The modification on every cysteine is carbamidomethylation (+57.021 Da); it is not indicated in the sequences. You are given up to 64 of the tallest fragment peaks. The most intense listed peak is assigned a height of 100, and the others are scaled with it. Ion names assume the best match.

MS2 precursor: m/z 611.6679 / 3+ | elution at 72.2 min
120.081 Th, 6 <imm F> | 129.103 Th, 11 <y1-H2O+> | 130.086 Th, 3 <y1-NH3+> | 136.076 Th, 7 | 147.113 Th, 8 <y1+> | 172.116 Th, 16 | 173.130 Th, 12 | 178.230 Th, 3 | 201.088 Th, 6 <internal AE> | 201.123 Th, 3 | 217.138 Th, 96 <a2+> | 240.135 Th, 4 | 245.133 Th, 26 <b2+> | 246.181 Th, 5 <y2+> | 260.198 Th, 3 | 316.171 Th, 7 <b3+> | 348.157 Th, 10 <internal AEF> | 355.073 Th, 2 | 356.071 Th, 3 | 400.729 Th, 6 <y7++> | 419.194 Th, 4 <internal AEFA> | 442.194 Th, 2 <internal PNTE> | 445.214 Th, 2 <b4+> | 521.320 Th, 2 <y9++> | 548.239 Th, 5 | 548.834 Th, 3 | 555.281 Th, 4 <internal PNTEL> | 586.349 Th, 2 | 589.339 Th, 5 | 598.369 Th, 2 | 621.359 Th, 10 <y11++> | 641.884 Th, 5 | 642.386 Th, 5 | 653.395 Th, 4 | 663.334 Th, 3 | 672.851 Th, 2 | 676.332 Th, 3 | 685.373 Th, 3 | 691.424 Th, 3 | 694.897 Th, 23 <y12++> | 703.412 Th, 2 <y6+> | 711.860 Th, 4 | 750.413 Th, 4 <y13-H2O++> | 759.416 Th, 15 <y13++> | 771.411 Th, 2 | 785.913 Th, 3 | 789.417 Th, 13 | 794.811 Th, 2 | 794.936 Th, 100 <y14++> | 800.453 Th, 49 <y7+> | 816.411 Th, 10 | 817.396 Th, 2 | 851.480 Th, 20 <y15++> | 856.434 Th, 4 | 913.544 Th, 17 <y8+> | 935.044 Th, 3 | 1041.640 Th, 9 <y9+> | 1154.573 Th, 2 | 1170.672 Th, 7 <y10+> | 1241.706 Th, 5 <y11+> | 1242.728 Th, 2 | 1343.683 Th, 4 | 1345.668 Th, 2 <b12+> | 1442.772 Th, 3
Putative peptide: MIAEFAEKLPNTELVK, probability 0.99
Modifications: none; Elemental formula: C83H137N19O25S; Monoisotopic mass: 1831.9754 Da; Precursor mass error: +3.5 ppm; Share of listed intensity explained: 75%; Backbone bonds with an ion: 13 of 15; Precursor neutral mass: 1831.982 Da

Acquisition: Proteins were subjected to digestion with trypsin. The spectra come from Orbitrap Fusion Lumos, and fragmentation was by HCD.